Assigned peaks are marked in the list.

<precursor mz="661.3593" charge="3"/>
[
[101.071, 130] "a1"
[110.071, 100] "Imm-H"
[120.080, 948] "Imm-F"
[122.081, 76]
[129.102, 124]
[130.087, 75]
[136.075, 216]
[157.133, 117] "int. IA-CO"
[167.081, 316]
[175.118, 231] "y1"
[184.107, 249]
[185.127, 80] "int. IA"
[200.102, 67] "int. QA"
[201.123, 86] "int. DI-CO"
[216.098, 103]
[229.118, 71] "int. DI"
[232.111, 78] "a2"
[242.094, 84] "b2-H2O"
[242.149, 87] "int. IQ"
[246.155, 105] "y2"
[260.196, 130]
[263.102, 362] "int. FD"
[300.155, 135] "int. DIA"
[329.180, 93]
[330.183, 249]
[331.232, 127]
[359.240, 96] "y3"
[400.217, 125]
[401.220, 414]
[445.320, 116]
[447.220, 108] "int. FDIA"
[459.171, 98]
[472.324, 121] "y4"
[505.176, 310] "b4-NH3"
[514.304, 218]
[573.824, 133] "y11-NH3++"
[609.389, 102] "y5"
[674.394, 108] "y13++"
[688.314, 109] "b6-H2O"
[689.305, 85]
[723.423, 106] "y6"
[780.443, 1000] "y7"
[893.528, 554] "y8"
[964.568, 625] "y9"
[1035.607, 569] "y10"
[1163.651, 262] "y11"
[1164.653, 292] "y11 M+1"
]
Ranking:
1. QMFDIAIQAAIGNHIIAR 0.99
Mods: none
Chemical formula: C88H144N26O24S
Mass error: -0.3 ppm
Intensity explained: 72%
Backbone bonds with an ion: 12 of 17
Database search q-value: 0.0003
Source protein: Elongation factor 4 (lepA, Q9KPB0)
Protein positions: 522-539
Residues the ladder does not order: Q1-I5, A6-I7

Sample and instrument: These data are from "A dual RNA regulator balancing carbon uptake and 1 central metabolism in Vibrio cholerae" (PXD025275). The sample comes from Vibrio cholerae O1 biovar El Tor str. N16961. Conditions of this sample: material: cell lysate immunoprecipitate; genotype: wild type with empty vector control; treatment: anti-FLAG pull-down; medium: LB; time: mid-log phase. The protein sample was treated with trypsin for digestion. Precursors were fragmented using HCD; instrument: Q Exactive Plus.